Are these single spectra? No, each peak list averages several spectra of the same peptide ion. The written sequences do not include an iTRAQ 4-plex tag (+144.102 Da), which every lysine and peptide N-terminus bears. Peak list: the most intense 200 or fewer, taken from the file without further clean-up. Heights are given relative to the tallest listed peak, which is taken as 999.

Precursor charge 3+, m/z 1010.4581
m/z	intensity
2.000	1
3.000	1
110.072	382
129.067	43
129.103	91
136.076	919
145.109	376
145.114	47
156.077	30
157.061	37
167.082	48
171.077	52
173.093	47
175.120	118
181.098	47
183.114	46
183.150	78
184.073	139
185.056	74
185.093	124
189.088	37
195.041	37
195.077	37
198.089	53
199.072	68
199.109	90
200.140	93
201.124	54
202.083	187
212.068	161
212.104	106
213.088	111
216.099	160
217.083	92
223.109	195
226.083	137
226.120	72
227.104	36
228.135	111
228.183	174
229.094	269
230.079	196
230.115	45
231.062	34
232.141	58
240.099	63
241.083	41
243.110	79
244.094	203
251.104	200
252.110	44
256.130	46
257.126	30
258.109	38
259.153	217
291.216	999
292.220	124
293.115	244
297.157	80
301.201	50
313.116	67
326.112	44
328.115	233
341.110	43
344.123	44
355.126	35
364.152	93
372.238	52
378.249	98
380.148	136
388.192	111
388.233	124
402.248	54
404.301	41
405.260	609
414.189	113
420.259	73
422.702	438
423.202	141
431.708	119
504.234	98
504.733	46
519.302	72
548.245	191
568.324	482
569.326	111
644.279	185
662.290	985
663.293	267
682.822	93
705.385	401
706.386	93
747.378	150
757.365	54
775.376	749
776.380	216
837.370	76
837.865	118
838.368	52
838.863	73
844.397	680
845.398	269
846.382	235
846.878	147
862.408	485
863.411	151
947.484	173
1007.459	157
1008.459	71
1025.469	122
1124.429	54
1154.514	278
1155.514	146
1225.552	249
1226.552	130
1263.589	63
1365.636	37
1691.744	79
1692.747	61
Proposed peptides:
* SNDSNISYEALPDDTSNDNQHYNK - 99%
Formula: C120[13C]6H189N35[15N]2O50; Calculated monoisotopic mass: 3028.3526 Da; Order not fixed by the main ion series: N2-S4, P12-D14, S16-D18, N19-Q20
Interpreted peaks: 291.216 [y1]; 405.260 [y2]; 568.324 [y3]; 705.385 [y4]; 947.484 [y6]; 1263.589 [y9]; 682.822 [y10++]; 1691.744 [y13]; 846.382 [y13++]; 232.141 [b1]; 548.245 [b4]; 662.290 [b5]; 775.376 [b6]; 862.408 [b7]; 1025.469 [b8]; 1154.514 [b9]; 1225.552 [b10]; 388.233 [y2-NH3]; 837.370 [y13-H2O++]; 837.865 [y13-NH3++]; 644.279 [b5-H2O]; 757.365 [b6-H2O]; 844.397 [b7-H2O]; 1007.459 [b8-H2O]; 747.378 [a6]; 171.077 [internal TS-H2O]; 183.114 [internal IS-H2O]; 184.073 [internal SN-H2O]; 185.093 [internal PD-CO]; 189.088 [internal TS]; 199.072 [internal DT-H2O]; 200.140 [internal NI-CO]; 201.124 [internal IS]; 202.083 [internal SN]; 213.088 [internal PD]; 217.083 [internal DT]; 223.109 [internal SY-CO]; 228.135 [internal NI]; 230.079 [internal ND]; 231.062 [internal DD]; 243.110 [internal NQ]; 251.104 [internal SY]; 293.115 [internal YE]; 328.115 [internal PDD]; 344.123 [internal NDN]; 364.152 [internal YEA]; 380.148 [internal SYE]; 110.072 [H immonium]; 136.076 [Y immonium]; 145.109 [cleaved tag]; 252.110 [internal SY isotope]; 292.220 [y1 isotope]; 569.326 [y3 isotope]; 663.293 [b5 isotope]; 706.386 [y4 isotope]; 776.380 [b6 isotope]; 838.368 [y13-NH3++ isotope]; 838.863 [y13-NH3++ 2nd isotope]; 845.398 [b7-H2O isotope]; 846.878 [y13++ isotope]; 863.411 [b7 isotope]; 1008.459 [b8-H2O isotope]; 1155.514 [b9 isotope]; 1226.552 [b10 isotope]; 1692.747 [y13 isotope]

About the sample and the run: Species of origin: Plasmodium falciparum. Fragmentation technique: HCD.